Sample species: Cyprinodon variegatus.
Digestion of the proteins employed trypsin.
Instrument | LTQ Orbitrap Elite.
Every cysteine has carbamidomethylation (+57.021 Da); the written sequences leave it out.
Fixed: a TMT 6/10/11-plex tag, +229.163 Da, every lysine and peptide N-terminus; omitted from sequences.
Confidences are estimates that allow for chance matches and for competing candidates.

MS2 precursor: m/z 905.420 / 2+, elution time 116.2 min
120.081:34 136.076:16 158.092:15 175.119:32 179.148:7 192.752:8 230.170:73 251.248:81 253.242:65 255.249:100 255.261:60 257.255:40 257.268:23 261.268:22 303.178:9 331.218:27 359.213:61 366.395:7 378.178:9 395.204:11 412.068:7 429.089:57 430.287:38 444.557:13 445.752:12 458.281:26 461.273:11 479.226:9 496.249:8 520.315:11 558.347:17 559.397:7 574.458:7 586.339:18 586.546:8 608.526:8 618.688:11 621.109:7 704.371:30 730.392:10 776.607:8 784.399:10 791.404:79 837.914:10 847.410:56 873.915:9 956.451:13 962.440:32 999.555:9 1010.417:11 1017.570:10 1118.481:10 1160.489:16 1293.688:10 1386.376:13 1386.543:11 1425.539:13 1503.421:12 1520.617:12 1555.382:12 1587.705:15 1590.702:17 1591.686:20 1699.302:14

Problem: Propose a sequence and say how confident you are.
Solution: EVQM[Oxidation]DDGFFTGYR
Conf.: 99%
Close rivals: none

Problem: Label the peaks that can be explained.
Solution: 230.170 is whole tag | 359.213 is b1 | 847.410 is y7 | 430.287 is a2 | 120.081 is Imm-F | 962.440 is y8 | 175.119 is y1 | 331.218 is a1 | 458.281 is b2 | 586.339 is b3 | 558.347 is a3 | 136.076 is Imm-Y | 158.092 is y1-NH3 | 956.451 is b7-CH4SO | 395.204 is y3 | 784.399 is b5-CH4SO | 479.226 is y4-NH3 | 378.178 is y3-NH3 | 496.249 is y4